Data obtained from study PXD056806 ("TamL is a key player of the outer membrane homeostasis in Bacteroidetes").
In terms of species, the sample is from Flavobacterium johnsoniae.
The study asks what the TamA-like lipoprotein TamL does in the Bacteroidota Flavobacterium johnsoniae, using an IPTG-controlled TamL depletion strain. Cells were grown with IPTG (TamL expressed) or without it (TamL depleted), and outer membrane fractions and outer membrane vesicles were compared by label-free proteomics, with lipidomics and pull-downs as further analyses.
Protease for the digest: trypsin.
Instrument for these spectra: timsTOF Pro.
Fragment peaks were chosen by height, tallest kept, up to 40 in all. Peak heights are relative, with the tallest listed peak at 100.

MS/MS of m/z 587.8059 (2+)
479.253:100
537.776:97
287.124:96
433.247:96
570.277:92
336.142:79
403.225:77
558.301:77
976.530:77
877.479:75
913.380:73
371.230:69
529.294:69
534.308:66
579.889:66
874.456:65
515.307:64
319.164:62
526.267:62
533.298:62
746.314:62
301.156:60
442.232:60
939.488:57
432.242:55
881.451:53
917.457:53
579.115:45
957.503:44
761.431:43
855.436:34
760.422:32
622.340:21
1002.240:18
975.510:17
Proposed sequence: AQTNAGVTLN[Deamidated]GK - more likely than not, 80%
Annotation: y3 319.164 | y4 432.242 | y5 533.298 | y8 760.422 | y9 874.456 | y10 975.510 | b3 301.156 | y10-H2O 957.503 | y10-H2O²⁺ 479.253 | int(GVTL) 371.230